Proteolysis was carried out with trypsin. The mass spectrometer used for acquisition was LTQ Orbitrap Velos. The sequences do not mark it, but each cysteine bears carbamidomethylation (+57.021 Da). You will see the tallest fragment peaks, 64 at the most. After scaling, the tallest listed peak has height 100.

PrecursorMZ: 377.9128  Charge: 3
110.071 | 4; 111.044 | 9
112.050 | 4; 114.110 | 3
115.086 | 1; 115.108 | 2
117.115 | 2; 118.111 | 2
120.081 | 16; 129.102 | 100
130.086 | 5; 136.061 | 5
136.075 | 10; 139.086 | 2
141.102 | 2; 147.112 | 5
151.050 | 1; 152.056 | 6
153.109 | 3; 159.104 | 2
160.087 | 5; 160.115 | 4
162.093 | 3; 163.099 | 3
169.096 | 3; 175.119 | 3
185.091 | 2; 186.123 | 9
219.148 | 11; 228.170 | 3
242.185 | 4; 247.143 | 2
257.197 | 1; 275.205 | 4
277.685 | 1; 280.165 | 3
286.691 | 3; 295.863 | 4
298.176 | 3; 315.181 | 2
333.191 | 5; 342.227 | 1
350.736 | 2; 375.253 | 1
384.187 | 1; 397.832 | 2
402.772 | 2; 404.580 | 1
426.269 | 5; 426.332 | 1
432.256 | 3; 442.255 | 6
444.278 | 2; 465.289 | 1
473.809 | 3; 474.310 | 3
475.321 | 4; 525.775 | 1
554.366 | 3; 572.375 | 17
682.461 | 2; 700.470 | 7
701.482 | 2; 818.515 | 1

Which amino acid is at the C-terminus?
Lysine, i.e. K.

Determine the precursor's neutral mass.
(m/z − 1.00728) × 3 = 1130.717 Da.

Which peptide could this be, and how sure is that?
GKFVKPSLKK [secure]

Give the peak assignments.
120.081 [imm(F)] | 129.102 [y1-H2O] | 130.086 [y1-NH3] | 147.112 [y1] | 169.096 [b2-NH3] | 186.123 [b2] | 257.197 [y2-H2O] | 275.205 [y2] | 277.685 [y5-H2O^2] | 280.165 [PSL-H2O internal] | 286.691 [y5^2] | 298.176 [PSL internal] | 315.181 [b3-H2O] | 333.191 [b3] | 342.227 [y6-NH3^2] | 350.736 [y6^2] | 426.269 [KPSL internal] | 432.256 [b4] | 465.289 [y8-NH3^2] | 473.809 [y8^2] | 474.310 [y8^2 iso1] | 475.321 [y4] | 554.366 [y5-H2O] | 572.375 [y5] | 682.461 [y6-H2O] | 700.470 [y6]

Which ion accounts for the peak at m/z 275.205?
The ion y2 accounts for m/z 275.205: the last 2 residues (KK), charge 1+.